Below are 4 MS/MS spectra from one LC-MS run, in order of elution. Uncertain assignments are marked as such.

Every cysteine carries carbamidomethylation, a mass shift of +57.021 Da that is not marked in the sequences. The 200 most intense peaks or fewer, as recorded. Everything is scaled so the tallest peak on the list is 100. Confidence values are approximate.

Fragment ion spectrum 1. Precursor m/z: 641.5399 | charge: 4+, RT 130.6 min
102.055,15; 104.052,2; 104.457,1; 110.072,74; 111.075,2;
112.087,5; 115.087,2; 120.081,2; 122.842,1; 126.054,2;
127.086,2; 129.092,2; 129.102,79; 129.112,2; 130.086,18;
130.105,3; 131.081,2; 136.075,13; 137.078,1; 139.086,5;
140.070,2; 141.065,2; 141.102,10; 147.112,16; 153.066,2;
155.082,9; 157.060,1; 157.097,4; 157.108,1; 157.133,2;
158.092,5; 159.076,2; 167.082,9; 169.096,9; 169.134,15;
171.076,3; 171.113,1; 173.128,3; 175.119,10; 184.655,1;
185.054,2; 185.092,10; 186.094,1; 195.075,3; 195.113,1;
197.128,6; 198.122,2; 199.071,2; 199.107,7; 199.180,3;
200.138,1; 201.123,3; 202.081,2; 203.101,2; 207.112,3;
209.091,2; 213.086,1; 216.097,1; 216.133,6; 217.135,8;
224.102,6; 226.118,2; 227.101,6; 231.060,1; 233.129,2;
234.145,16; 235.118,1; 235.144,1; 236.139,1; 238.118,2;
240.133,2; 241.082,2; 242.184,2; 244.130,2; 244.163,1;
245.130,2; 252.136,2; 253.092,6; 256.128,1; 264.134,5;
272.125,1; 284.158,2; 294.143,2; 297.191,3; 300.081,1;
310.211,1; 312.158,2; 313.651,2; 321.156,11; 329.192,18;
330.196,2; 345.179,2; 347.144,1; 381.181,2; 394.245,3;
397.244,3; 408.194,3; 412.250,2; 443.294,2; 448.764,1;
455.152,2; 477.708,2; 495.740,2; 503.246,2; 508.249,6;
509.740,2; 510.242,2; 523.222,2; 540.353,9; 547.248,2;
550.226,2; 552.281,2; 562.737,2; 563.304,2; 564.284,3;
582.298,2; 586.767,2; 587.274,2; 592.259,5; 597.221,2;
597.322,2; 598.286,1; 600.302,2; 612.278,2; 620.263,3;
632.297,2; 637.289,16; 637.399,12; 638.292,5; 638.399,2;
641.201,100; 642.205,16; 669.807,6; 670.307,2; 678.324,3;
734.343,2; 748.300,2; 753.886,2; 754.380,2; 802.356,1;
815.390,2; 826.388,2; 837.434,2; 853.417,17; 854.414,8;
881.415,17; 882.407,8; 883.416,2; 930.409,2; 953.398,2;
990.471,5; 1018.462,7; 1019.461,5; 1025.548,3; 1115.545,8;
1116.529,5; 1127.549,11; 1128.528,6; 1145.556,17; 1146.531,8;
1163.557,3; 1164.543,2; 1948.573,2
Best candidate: RTSYEPFHPGPS[+79.9663]PVDHDSLESK selected as M+1
Match probability: 99%
Bonds covered: 13 of 21
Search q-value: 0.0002
Protein: Nuclear receptor corepressor 1 (NCOR1, O75376)
Neutral mass: 2562.130 Da (M+1 peak)
Stretches of unproven order: R1-Y4, P11-V14, S18-E20
Assignments: 102.055 is imm. E, 110.072 is imm. H, 111.075 is imm. H M+1, 112.087 is imm. R-NH3, 120.081 is imm. F, 129.102 is y(1)-H2O, 129.112 is a(1), 130.086 is y(1)-NH3, 130.105 is y(1)-H2O M+1, 136.075 is imm. Y, 137.078 is imm. Y M+1, 147.112 is y(1), 216.133 is y(2)-H2O, 234.145 is y(2), 345.179 is y(3)-H2O, 408.194 is y(7)²⁺, 455.152 is int. DHDS, 508.249 is b(4), 509.740 is b(8)²⁺, 510.242 is b(8)²⁺ M+1, 563.304 is y(5), 586.767 is b(10)²⁺, 587.274 is b(10)²⁺ M+1, 598.286 is y(11)-H3PO4²⁺, 620.263 is b(5)-NH3, 637.289 is b(5), 638.292 is b(5) M+1, 669.807 is b(12)-H3PO4²⁺, 670.307 is b(12)-H3PO4²⁺ M+1, 678.324 is y(6), 734.343 is b(6), 815.390 is y(7), 853.417 is a(7), 854.414 is a(7) M+1, 881.415 is b(7), 930.409 is y(8), 990.471 is a(8), 1018.462 is b(8), 1019.461 is b(8) M+1, 1115.545 is b(9)

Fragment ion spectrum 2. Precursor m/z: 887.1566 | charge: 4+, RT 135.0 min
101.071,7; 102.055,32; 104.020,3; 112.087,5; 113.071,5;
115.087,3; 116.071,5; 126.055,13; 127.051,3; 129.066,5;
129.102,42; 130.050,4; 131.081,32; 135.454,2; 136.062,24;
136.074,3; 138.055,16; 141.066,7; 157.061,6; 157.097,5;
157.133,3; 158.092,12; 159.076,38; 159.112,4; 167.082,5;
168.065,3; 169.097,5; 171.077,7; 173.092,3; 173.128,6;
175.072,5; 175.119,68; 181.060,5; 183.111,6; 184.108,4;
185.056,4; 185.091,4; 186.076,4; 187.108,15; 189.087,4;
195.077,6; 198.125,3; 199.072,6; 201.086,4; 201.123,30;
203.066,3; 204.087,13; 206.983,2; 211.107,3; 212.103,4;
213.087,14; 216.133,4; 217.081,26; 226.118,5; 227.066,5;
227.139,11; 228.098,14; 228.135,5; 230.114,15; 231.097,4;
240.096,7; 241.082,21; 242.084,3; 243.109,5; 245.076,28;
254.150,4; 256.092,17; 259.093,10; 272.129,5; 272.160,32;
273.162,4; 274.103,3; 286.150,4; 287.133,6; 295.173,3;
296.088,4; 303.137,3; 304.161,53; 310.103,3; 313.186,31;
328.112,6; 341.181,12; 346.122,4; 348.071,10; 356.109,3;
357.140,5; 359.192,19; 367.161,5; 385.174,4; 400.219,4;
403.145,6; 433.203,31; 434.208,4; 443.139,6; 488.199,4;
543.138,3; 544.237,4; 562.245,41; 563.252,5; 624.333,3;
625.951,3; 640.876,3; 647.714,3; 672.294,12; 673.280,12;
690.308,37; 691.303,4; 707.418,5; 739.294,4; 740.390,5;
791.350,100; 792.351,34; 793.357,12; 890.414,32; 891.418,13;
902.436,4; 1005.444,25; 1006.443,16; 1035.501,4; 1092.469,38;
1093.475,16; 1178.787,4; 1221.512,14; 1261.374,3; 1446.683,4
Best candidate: SALSPSKS[+79.9663]PAKLNQSGTSVGTDEESDVTQEEER selected as M+2
Match probability: 55%
Could also be: SALSPSKSPAKLNQS[+79.9663]GTSVGTDEESDVTQEEER selected as M+2 (10%); SALSPSKSPAKLNQSGTS[+79.9663]VGTDEESDVTQEEER selected as M+2 (10%); SALSPS[+79.9663]KSPAKLNQSGTSVGTDEESDVTQEEER selected as M+2 (10%); something unlisted (15%)
Localization is not certain.
Neutral mass: 3544.597 Da (M+2 peak)
Assignments (best match): 101.071 is imm. Q, 102.055 is imm. E, 112.087 is imm. R-NH3, 129.102 is int. VG-CO, 131.081 is a(2), 141.066 is b(2)-H2O, 157.097 is int. VG, 158.092 is y(1)-NH3, 159.076 is b(2), 159.112 is int. SV-CO, 167.082 is int. SP-H2O, 169.097 is int. PA, 171.077 is int. TS-H2O, 173.128 is int. LS-CO, 175.072 is int. SD-CO, 175.119 is y(1), 183.111 is int. LS-H2O, 185.056 is int. SD-H2O, 185.091 is int. SP, 187.108 is int. SV, 189.087 is int. TS, 198.125 is int. SK-H2O, 199.072 is int. TD-H2O, 201.123 is int. LS, 203.066 is int. SD, 212.103 is int. TQ-H2O, 216.133 is int. SK, 217.081 is int. TD, 227.066 is int. DE-H2O, 228.135 is int. LN, 230.114 is int. TQ, 231.097 is int. EE-CO, 241.082 is int. EE-H2O, 242.084 is int. EE-H2O M+1, 243.109 is int. NQ, 245.076 is int. DE, 254.150 is b(3)-H2O, 256.092 is int. GTD-H2O, 259.093 is int. EE, 272.160 is b(3), 273.162 is b(3) M+1, 274.103 is int. GTD, 286.150 is y(2)-H2O, 287.133 is y(2)-NH3, 295.173 is int. PSK-H2O, 304.161 is y(2), 313.186 is int. PSK, 328.112 is int. TDE-H2O, 341.181 is b(4)-H2O, 346.122 is int. TDE, 359.192 is b(4), 400.219 is int. SPSK, 403.145 is int. GTDE, 433.203 is y(3), 434.208 is y(3) M+1, 488.199 is int. TQEE, 544.237 is y(4)-H2O, 562.245 is y(4), 563.252 is y(4) M+1, 672.294 is y(5)-H2O, 673.280 is y(5)-NH3, 690.308 is y(5), 740.390 is b(8)-H3PO4, 791.350 is y(6), 792.351 is y(6) M+1, 793.357 is y(6) M+2, 890.414 is y(7), 891.418 is y(7) M+1, 902.436 is b(18)-H2O²⁺, 1005.444 is y(8), 1006.443 is y(8) M+1, 1092.469 is y(9), 1093.475 is y(9) M+1, 1221.512 is y(10)

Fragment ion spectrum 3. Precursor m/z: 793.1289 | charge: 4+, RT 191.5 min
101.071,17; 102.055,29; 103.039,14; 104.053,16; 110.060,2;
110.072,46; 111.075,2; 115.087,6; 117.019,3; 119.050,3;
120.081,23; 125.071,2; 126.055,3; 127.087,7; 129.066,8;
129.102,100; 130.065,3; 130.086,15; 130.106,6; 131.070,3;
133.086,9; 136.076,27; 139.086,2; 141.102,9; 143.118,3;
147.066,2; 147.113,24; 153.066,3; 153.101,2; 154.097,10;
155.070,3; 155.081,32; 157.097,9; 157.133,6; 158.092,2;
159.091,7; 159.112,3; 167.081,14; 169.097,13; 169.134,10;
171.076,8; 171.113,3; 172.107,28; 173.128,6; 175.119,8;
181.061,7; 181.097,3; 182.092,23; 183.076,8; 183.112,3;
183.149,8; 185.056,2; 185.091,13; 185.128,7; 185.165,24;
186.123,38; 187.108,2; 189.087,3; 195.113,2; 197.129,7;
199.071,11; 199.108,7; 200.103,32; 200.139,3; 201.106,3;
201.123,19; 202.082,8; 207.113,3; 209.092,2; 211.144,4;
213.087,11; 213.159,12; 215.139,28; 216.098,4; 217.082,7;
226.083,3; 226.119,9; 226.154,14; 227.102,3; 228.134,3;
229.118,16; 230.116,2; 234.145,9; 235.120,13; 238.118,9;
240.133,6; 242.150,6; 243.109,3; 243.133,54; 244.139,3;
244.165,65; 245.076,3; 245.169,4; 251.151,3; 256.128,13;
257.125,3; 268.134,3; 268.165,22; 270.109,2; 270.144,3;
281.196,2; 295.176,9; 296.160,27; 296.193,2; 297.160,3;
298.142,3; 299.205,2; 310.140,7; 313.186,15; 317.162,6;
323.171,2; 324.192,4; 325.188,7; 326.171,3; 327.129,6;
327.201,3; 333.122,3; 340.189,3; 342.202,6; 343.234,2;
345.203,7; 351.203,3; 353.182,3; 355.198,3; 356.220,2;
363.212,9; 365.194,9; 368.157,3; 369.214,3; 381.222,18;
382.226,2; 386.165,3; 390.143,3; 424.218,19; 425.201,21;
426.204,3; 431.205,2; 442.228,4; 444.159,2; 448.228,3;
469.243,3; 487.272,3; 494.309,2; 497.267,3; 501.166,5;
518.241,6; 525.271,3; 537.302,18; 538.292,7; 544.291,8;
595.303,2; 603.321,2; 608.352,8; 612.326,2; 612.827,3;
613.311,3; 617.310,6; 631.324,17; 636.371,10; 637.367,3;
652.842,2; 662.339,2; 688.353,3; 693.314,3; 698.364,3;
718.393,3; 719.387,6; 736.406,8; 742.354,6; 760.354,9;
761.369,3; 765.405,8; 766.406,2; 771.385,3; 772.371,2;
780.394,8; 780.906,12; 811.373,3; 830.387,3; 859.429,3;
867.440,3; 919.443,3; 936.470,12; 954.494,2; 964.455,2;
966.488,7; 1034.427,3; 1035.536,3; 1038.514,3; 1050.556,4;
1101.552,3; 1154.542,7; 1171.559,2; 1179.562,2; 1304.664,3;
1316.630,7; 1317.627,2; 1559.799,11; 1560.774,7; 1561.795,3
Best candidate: QAIELVESGGMGKIPSAVS[+79.9663]TVS[+79.9663]MQNIHPK selected as M+1
Match probability: 30%
Could also be: QAIELVES[+79.9663]GGMGKIPS[+79.9663]AVSTVSMQNIHPK selected as M+1 (10%); QAIELVESGGMGKIPSAVST[+79.9663]VS[+79.9663]MQNIHPK selected as M+1 (10%); QAIELVES[+79.9663]GGMGKIPSAVSTVS[+79.9663]MQNIHPK selected as M+1 (10%); something unlisted (40%)
Localization is not certain.
Neutral mass: 3168.486 Da (M+1 peak)
Assignments (best match): 101.071 is a(1), 102.055 is imm. E, 104.053 is imm. M, 110.072 is imm. H, 111.075 is imm. H M+1, 129.102 is y(1)-H2O, 130.086 is y(1)-NH3, 130.106 is y(1)-H2O M+1, 147.113 is y(1), 172.107 is a(2), 182.092 is b(2)-H2O, 183.076 is b(2)-NH3, 200.103 is b(2), 201.106 is b(2) M+1, 202.082 is int. SGG, 226.154 is y(2)-H2O, 238.118 is int. PSA-H2O, 244.165 is y(2), 245.169 is y(2) M+1, 256.128 is int. PSA, 295.176 is b(3)-H2O, 296.160 is b(3)-NH3, 299.205 is int. GKI, 313.186 is b(3), 317.162 is int. MGK, 324.192 is int. ELV-H2O, 333.122 is int. SGGM, 342.202 is int. ELV, 355.198 is int. PSAV, 356.220 is int. IEL, 363.212 is y(3)-H2O, 365.194 is int. NIH, 369.214 is int. IPSA, 381.222 is y(3), 382.226 is y(3) M+1, 424.218 is b(4)-H2O, 425.201 is b(4)-NH3, 426.204 is b(4)-NH3 M+1, 442.228 is b(4), 494.309 is y(4), 537.302 is b(5)-H2O, 608.352 is y(5), 636.371 is b(6)-H2O, 698.364 is b(14)-H2O²⁺, 719.387 is y(6)-NH3, 736.406 is y(6), 765.405 is b(7)-H2O, 766.406 is b(7)-H2O M+1, 867.440 is y(7), 936.470 is y(8)-H3PO4, 966.488 is b(10)-H2O, 1035.536 is y(9)-H3PO4, 1154.542 is b(12)-H2O

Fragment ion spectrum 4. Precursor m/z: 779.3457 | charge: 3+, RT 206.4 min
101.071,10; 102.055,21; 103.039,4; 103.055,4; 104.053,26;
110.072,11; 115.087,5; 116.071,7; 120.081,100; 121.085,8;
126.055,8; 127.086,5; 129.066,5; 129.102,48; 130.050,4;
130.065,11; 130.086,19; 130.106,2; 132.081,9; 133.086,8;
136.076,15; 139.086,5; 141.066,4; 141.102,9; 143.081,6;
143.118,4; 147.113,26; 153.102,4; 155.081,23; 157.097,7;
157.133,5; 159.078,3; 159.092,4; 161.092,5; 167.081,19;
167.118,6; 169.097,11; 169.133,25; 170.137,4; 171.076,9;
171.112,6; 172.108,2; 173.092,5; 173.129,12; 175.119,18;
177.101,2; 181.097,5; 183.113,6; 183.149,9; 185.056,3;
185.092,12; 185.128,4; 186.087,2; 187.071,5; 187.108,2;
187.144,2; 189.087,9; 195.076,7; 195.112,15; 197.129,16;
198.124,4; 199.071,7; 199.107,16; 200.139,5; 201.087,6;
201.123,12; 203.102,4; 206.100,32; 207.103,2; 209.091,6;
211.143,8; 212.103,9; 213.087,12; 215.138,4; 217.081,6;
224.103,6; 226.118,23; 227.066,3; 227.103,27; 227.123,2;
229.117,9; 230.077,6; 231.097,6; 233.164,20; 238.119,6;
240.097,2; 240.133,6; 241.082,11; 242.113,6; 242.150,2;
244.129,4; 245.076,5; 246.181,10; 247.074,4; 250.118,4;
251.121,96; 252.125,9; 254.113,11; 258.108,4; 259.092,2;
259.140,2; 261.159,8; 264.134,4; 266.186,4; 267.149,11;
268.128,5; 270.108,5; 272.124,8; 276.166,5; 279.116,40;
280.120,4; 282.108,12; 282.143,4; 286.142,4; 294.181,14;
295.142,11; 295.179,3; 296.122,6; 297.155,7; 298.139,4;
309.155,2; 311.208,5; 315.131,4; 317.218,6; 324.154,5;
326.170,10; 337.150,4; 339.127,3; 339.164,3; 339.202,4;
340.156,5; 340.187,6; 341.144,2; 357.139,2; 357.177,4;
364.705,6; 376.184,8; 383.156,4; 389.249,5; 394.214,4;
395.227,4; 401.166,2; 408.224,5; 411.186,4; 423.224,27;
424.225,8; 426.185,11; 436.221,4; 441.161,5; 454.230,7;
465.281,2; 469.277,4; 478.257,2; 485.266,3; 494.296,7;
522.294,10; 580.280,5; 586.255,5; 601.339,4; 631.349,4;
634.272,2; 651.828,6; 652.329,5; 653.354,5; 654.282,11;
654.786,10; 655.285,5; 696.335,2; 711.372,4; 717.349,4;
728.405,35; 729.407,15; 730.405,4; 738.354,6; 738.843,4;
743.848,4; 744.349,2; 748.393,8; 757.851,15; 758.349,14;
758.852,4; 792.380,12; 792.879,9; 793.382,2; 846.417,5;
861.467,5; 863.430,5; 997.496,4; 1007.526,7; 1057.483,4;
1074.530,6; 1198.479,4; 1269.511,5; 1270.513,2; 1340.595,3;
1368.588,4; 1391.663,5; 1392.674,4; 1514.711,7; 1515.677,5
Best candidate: MFFLDPS[+79.9663]DLDVERDEEAVK selected as M+1
Match probability: 98%
Bonds covered: 7 of 18
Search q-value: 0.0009
Protein: Serine/threonine-protein kinase D3 (PRKD3, O94806)
Neutral mass: 2335.015 Da (M+1 peak)
Stretches of unproven order: M1-F2, L4-D8, L9-D10, V11-E16
Assignments: 102.055 is imm. E, 104.053 is imm. M, 120.081 is imm. F, 121.085 is imm. F M+1, 129.102 is y(1)-H2O, 130.086 is y(1)-NH3, 147.113 is y(1), 246.181 is y(2), 251.121 is a(2), 252.125 is a(2) M+1, 279.116 is b(2), 280.120 is b(2) M+1, 317.218 is y(3), 326.170 is int. LDP, 376.184 is int. FLD, 426.185 is b(3), 651.828 is y(11)²⁺, 652.329 is y(11)²⁺ M+1, 743.848 is y(13)-H3PO4²⁺, 744.349 is y(13)-H3PO4²⁺ M+1, 792.380 is y(14)-H3PO4²⁺, 792.879 is y(14)-H3PO4²⁺ M+1, 793.382 is y(14)-H3PO4²⁺ M+2, 1074.530 is y(9)

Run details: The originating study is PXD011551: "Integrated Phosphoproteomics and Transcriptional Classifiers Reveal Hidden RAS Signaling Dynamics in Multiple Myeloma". The sample is from Homo sapiens. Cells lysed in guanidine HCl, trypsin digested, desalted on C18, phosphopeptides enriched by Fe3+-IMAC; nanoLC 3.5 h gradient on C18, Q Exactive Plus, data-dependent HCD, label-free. Recorded for this sample: health: multiple myeloma; strain: MM.1S; extract: phosphopeptide enrichment (Fe3+-IMAC). Digested with trypsin. Acquired on Q Exactive Plus with HCD.